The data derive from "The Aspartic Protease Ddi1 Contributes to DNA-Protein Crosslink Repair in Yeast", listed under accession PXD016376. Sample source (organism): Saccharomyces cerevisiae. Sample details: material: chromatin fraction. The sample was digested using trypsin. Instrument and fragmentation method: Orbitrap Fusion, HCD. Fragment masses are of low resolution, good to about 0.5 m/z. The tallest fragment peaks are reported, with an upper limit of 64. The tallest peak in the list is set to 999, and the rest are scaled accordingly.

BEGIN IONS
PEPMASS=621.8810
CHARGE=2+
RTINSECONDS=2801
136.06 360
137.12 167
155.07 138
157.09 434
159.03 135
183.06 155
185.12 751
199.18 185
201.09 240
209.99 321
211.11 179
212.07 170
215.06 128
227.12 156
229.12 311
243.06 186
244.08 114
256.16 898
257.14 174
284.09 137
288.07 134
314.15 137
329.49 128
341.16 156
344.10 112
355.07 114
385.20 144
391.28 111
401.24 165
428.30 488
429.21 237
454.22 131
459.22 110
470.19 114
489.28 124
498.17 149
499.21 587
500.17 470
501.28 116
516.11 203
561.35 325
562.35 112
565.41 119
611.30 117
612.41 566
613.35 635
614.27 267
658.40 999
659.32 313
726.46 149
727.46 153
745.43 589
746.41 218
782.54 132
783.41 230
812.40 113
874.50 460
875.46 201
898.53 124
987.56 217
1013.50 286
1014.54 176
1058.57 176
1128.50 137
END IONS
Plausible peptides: {"LAALESPPPVLK(+8.01)": 0.99}
Elemental formula: C52[13C]6H99N11[15N]2O16 | Monoisotopic mass: 1241.7475 Da | Error: -0.0 ppm | Share of listed intensity explained: 41% | Precursor neutral mass: 1241.747 Da | Residues the ladder does not order: P8-L11
Ions assigned:
155.07,y1+
157.09,a2+
185.12,b2+
256.16,b3+
341.16,a4+
470.19,a5+
498.17,b5+
561.35,y5+
562.35,y5+ M+1
565.41,y11++
658.40,y6+
659.32,y6+ M+1
727.46,y7-H2O+
745.43,y7+
746.41,y7+ M+1
874.50,y8+
875.46,y8+ M+1
987.56,y9+
1058.57,y10+